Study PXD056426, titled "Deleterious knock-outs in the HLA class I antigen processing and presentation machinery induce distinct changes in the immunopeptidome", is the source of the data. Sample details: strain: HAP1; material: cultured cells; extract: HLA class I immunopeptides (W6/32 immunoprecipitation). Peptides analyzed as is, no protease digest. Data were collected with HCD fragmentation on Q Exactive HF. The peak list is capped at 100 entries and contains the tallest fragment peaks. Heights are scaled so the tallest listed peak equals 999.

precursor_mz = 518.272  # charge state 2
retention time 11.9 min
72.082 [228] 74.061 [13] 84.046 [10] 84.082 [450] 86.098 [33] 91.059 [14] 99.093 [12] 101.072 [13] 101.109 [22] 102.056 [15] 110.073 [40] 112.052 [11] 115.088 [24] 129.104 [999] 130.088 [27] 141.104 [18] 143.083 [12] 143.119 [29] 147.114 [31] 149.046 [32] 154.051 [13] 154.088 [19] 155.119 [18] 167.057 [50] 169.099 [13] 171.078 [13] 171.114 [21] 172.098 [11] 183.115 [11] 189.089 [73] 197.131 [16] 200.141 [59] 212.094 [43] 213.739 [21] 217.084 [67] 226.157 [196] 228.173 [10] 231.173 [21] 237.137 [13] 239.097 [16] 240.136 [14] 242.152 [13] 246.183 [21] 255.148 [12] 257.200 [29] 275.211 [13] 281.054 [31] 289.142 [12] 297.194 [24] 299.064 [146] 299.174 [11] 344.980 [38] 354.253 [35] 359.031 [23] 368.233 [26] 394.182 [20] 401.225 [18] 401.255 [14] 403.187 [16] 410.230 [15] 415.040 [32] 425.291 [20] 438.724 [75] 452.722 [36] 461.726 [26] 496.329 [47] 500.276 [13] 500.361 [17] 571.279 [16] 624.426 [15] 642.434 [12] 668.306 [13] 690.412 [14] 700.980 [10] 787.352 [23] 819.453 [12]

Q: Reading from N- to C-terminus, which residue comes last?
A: Leucine or isoleucine (L/I)

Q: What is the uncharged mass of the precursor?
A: A neutral mass of 1034.529 Da follows from (m/z − 1.00728) × 2.

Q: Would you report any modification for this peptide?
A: Negative.

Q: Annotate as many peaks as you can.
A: immonium K-17 at 84.082, immonium V at 72.082, a2 at 189.089, b2 at 217.084, y4 at 496.329, immonium H at 110.073, b8^2 at 452.722, immonium L/I at 86.098, y3 at 368.233, b7-18 at 787.352, immonium K at 101.109, y2 at 231.173, b7-18^2 at 394.182, y7-18^2 at 401.225, b7^2 at 403.187, immonium E at 102.056, y7^2 at 410.230, y6 at 690.412, b6 at 668.306, y7 at 819.453, immonium E-18 at 84.046

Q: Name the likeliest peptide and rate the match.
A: {"SEEGHKHVL": "confident"}

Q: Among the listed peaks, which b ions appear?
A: b2, b6, b7 and b8.

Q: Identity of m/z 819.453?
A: m/z 819.453 is due to y7, that is, the last 7 residues (EGHKHVL), charge 1+.